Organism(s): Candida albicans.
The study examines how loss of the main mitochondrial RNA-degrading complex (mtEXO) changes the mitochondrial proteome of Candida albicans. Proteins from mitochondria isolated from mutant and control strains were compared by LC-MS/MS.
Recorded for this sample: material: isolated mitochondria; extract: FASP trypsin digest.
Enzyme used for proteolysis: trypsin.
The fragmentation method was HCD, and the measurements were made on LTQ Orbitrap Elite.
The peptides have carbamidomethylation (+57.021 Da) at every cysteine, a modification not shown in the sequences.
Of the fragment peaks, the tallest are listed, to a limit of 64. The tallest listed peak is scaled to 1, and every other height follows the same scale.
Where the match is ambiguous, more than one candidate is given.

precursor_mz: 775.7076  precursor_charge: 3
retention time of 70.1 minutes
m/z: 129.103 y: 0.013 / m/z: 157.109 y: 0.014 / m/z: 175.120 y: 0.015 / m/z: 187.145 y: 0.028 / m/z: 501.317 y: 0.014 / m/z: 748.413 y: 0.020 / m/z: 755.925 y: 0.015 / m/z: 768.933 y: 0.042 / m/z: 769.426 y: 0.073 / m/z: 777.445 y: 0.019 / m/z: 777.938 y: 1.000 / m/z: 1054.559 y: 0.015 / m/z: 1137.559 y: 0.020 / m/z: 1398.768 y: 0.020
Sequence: TLDNFDPEKQPNETSAVYTR
Chance of being right: 0.60
Peaks accounted for: 175.120 (y1), 1137.559 (y10), 157.109 (y1-H2O), 187.145 (a2)